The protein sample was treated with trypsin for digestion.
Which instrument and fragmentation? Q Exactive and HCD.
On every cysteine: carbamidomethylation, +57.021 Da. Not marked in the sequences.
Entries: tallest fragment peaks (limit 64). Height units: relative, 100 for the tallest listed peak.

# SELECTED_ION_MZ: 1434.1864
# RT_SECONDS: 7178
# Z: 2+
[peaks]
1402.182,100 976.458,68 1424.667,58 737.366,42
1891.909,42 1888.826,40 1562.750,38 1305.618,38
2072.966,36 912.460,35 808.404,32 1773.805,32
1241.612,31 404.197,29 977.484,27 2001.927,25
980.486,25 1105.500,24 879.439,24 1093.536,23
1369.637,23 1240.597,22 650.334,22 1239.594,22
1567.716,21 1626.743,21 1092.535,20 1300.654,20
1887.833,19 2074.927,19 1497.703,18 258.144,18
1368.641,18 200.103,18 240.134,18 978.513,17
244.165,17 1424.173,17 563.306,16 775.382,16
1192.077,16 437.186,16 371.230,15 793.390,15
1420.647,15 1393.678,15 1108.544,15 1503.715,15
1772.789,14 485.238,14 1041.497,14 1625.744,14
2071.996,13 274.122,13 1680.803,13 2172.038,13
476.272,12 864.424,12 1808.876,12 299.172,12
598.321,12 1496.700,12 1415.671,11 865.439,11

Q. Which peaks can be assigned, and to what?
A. 200.103 [b2], 244.165 [y2], 299.172 [b3], 404.197 [y3], 485.238 [b5], 598.321 [b6], 912.460 [y8-CH4SO], 976.458 [y8], 1041.497 [y9-CH4SO], 1093.536 [b20-H2O^2], 1105.500 [y9], 1192.077 [y20^2], 1241.612 [y11-CH4SO], 1300.654 [b12], 1305.618 [y11], 1402.182 [p-CH4SO^2], 1420.647 [y12], 1503.715 [y13-CH4SO], 1562.750 [b14], 1567.716 [y13], 1680.803 [y14], 1808.876 [y15], 1891.909 [b17]

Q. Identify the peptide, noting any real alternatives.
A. AQVADINTMDKLFDSIEPNTM[+15.9949]LCPK
Confidence: confident

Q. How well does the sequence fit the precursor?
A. The m/z should be 1434.1848 in theory, so the error is +1.1 ppm.

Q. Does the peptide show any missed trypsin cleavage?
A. n = 1; after K11.